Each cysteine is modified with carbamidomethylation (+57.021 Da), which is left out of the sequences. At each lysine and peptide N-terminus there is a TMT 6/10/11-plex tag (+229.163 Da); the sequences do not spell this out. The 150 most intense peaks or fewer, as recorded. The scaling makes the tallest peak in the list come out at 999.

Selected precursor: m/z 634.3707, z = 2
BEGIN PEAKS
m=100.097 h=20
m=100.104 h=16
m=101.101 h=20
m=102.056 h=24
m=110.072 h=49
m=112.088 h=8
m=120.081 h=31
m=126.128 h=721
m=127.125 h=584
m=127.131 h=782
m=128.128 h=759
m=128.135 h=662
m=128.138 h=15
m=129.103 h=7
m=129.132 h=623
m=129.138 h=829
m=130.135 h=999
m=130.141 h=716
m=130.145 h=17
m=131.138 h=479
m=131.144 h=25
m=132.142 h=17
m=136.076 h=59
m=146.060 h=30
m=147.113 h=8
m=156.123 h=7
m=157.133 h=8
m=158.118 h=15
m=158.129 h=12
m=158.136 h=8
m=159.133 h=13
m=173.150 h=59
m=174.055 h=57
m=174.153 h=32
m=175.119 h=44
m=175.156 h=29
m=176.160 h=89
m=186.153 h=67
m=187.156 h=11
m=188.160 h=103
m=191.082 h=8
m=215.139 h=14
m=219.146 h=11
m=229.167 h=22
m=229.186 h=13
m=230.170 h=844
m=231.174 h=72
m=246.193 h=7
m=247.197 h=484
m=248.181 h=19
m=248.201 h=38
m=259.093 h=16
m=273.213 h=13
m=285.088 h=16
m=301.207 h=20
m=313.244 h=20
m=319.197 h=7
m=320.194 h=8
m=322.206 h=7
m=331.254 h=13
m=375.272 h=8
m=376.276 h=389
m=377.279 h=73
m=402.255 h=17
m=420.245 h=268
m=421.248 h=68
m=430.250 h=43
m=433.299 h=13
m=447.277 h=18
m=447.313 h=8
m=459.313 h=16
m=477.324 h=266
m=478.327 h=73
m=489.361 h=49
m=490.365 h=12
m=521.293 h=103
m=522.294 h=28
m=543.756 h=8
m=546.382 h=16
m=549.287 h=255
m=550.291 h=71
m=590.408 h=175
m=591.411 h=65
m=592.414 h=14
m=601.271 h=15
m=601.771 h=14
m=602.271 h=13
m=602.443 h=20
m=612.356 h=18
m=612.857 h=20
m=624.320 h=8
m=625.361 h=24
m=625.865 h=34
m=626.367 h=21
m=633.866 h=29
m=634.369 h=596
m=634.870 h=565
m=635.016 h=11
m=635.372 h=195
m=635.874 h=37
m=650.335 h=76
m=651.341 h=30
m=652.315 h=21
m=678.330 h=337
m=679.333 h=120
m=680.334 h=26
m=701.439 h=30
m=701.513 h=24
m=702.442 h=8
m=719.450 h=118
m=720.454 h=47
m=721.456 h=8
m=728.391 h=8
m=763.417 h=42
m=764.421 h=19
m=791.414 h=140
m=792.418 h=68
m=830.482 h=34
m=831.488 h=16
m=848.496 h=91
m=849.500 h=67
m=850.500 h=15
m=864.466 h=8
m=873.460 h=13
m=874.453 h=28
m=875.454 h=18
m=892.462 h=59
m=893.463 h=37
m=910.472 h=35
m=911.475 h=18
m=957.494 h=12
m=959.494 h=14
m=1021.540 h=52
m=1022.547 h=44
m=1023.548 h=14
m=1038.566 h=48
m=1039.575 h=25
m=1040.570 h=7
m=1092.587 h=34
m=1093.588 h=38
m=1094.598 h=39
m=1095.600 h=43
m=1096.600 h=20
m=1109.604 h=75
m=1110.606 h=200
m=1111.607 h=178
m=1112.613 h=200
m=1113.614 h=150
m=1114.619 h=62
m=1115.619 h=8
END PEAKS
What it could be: unassigned
Precursor neutral mass: 1266.727 Da

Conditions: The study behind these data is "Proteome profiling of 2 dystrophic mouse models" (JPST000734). The sample under study is from Mus musculus. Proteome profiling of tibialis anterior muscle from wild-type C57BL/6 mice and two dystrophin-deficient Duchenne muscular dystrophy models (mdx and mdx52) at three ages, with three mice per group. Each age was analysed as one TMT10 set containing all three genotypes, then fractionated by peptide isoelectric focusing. The sample: strain: C57BL/6 background; material: tibialis anterior muscle; health: mixed: healthy and Duchenne muscular dystrophy models; time: 80 weeks of age; multiplexed genotypes: wild type, mdx, mdx52 (3 mice each); fraction: IEF fraction 48. Protease: trypsin. These are HCD spectra acquired on Q Exactive.